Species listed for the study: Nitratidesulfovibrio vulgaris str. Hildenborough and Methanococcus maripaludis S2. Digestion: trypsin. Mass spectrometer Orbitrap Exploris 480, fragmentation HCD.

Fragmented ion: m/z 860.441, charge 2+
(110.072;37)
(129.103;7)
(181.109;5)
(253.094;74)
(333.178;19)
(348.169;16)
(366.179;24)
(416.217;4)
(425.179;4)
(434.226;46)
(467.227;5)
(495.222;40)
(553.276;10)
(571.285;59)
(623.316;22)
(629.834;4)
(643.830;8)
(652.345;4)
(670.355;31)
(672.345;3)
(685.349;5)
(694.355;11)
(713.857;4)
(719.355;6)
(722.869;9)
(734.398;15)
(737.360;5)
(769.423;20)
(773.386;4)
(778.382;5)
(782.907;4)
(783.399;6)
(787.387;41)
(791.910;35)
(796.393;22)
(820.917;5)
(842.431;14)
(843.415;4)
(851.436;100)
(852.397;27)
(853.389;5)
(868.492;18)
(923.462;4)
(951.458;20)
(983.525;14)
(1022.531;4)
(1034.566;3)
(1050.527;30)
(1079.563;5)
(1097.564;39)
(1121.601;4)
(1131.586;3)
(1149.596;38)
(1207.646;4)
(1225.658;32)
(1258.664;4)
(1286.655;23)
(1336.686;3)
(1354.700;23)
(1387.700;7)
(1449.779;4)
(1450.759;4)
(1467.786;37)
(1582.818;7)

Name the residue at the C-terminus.
Lysine [K].

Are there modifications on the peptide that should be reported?
No, none to report.

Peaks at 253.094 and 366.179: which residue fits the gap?
With a residue mass of 113.084, leucine or isoleucine (L/I) matches the gap of 113.085.

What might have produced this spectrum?
HDLEKNDVVVHTGEK (99%)

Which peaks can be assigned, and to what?
333.178 y3, 434.226 y4, 571.285 y5, 670.355 y6, 769.423 y7, 868.492 y8, 983.525 y9, 1097.564 y10, 1225.658 y11, 1354.700 y12, 1467.786 y13, 734.398 y13^2, 1582.818 y14, 791.910 y14^2, 253.094 b2, 366.179 b3, 495.222 b4, 623.316 b5, 737.360 b6, 951.458 b8, 1050.527 b9, 1149.596 b10, 1286.655 b11, 643.830 b11^2, 1387.700 b12, 694.355 b12^2, 722.869 b13^2, 787.387 b14^2, 129.103 y1-H2O, 416.217 y4-H2O, 553.276 y5-H2O, 652.345 y6-H2O, 1207.646 y11-H2O, 1336.686 y12-H2O, 1449.779 y13-H2O, 1450.759 y13-NH3, 782.907 y14-H2O^2, 783.399 y14-NH3^2, 348.169 b3-H2O, 719.355 b6-H2O, 467.227 b8-H2O^2, 1131.586 b10-H2O, 685.349 b12-H2O^2, 713.857 b13-H2O^2, 778.382 b14-H2O^2, 923.462 a8, 1022.531 a9, 1121.601 a10, 1258.664 a11, 851.436 parent-H2O^2, 425.179 HTGE internal, 110.072 imm. H

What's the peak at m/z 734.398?
m/z 734.398 represents y13^2, namely the last 13 residues (LEKNDVVVHTGEK), charge 2+.

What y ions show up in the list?
y3, y4, y5, y6, y7, y8, y9, y10, y11, y12, y13 and y14.

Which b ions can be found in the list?
b2, b3, b4, b5, b6, b8, b9, b10, b11, b12, b13 and b14.